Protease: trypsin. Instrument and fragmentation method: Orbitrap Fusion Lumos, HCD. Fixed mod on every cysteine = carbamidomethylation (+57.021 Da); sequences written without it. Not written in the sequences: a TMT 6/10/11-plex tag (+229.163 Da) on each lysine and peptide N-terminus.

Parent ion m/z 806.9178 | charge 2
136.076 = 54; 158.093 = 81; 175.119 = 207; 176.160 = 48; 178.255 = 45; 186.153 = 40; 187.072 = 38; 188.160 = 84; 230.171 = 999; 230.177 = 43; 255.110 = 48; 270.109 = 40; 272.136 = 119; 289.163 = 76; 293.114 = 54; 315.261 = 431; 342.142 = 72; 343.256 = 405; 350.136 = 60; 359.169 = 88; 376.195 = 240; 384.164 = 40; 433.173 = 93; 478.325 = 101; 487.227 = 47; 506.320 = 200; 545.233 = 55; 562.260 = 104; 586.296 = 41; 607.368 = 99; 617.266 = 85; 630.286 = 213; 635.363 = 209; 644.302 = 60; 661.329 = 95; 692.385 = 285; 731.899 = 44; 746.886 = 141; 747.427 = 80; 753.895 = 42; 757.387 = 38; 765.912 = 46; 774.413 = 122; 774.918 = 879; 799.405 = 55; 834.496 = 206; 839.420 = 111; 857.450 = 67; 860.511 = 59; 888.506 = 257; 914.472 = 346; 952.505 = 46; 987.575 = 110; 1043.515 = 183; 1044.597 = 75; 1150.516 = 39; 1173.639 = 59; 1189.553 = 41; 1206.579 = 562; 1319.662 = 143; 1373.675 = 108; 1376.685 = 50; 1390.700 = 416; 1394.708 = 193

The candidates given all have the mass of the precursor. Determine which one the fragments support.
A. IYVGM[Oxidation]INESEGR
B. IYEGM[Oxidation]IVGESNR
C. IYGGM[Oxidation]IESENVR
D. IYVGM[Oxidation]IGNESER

B, which is IYEGM[Oxidation]IVGESNR.

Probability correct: 0.99
Ions assigned: 230.171 -> intact tag, 774.918 -> precursor-CH4SO^2, 1206.579 -> y(11)-CH4SO, 315.261 -> a(1), 343.256 -> b(1), 914.472 -> y(9)-CH4SO, 692.385 -> b(4), 888.506 -> b(6)-CH4SO, 376.195 -> y(3), 635.363 -> b(3), 175.119 -> y(1), 506.320 -> b(2), 1043.515 -> y(10)-CH4SO, 774.413 -> y(7), 272.136 -> y(2)-NH3, 839.420 -> b(5), 987.575 -> b(7)-CH4SO, 562.260 -> y(5), 478.325 -> a(2), 607.368 -> a(3), 661.329 -> y(6), 359.169 -> y(3)-NH3, 158.093 -> y(1)-NH3, 289.163 -> y(2), 1044.597 -> b(8)-CH4SO, 857.450 -> y(8)-CH4SO, 350.136 -> int(YEG), 644.302 -> y(6)-NH3, 1173.639 -> b(9)-CH4SO, 545.233 -> y(5)-NH3, 136.076 -> imm(Y), 487.227 -> y(4)-H2O, 952.505 -> b(6), 757.387 -> y(7)-NH3